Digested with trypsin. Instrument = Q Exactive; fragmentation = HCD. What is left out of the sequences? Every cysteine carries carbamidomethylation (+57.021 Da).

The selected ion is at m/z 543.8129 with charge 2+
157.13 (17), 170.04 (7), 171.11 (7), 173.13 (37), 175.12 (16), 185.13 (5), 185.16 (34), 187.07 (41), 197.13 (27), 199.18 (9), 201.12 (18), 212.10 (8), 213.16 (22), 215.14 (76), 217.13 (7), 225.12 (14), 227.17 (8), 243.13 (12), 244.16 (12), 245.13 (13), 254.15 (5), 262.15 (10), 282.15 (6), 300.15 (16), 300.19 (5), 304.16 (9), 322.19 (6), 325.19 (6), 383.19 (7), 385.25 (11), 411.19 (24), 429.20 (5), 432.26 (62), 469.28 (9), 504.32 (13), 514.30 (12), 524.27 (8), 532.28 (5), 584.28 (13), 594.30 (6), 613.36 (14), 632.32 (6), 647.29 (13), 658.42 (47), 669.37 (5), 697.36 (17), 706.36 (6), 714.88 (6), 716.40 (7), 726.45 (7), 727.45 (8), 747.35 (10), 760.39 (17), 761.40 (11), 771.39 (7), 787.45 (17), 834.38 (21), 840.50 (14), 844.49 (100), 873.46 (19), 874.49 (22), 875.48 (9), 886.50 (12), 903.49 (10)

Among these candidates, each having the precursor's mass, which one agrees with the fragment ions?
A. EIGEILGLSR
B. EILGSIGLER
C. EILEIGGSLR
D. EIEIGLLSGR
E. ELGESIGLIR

It's A: EIGEILGLSR.

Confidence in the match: near certain, 99%
Fragment annotation:
844.49 → y8
215.14 → a2
432.26 → y4
658.42 → y6
411.19 → b4-18
300.15 → b3
175.12 → y1
225.12 → b2-18
245.13 → y2-17
243.13 → b2
262.15 → y2
524.27 → b5-18
282.15 → b3-18
429.20 → b4